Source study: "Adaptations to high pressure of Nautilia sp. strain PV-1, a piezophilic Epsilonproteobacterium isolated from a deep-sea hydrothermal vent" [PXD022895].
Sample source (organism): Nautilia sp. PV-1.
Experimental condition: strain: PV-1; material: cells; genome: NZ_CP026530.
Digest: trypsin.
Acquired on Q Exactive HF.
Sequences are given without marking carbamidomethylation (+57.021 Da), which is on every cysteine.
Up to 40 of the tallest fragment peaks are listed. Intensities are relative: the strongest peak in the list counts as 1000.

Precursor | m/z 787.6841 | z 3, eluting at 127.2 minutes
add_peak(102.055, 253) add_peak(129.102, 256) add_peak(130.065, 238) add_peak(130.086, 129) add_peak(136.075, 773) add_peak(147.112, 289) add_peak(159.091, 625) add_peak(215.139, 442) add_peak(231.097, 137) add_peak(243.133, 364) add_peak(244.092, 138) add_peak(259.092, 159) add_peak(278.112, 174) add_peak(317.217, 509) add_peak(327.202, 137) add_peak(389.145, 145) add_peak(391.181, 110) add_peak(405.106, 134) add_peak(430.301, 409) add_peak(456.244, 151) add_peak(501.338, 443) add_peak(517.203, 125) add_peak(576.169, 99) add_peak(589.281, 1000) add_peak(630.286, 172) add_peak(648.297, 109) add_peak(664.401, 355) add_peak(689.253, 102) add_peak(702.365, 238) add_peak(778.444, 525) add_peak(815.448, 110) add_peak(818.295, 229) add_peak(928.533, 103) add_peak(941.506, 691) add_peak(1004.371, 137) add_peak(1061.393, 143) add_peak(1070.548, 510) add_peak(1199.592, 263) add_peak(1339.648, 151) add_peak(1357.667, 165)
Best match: IEGNCDEWGTEEYNYALGLK (prob. 99%)
Mods: only the fixed ones
Chemical formula: C103H149N25O37S
Precursor mass error: +1.6 ppm
Explained intensity: 74%
Measured neutral mass: 2360.030 Da
Marked peaks:
add_peak(102.055, 253)(imm E) add_peak(129.102, 256)(y1-H2O) add_peak(130.065, 238)(none) add_peak(130.086, 129)(y1-NH3) add_peak(136.075, 773)(imm Y) add_peak(147.112, 289)(y1) add_peak(159.091, 625)(imm W) add_peak(215.139, 442)(a2) add_peak(231.097, 137)(internal TE) add_peak(243.133, 364)(b2) add_peak(244.092, 138)(none) add_peak(259.092, 159)(internal EE) add_peak(278.112, 174)(internal YN) add_peak(317.217, 509)(y3) add_peak(327.202, 137)(none) add_peak(389.145, 145)(none) add_peak(391.181, 110)(none) add_peak(405.106, 134)(internal CDE) add_peak(430.301, 409)(y4) add_peak(456.244, 151)(none) add_peak(501.338, 443)(y5) add_peak(517.203, 125)(none) add_peak(576.169, 99)(none) add_peak(589.281, 1000)(none) add_peak(630.286, 172)(none) add_peak(648.297, 109)(none) add_peak(664.401, 355)(y6) add_peak(689.253, 102)(b6) add_peak(702.365, 238)(none) add_peak(778.444, 525)(y7) add_peak(815.448, 110)(none) add_peak(818.295, 229)(b7) add_peak(928.533, 103)(none) add_peak(941.506, 691)(y8) add_peak(1004.371, 137)(b8) add_peak(1061.393, 143)(b9) add_peak(1070.548, 510)(y9) add_peak(1199.592, 263)(y10) add_peak(1339.648, 151)(y12-H2O) add_peak(1357.667, 165)(y12)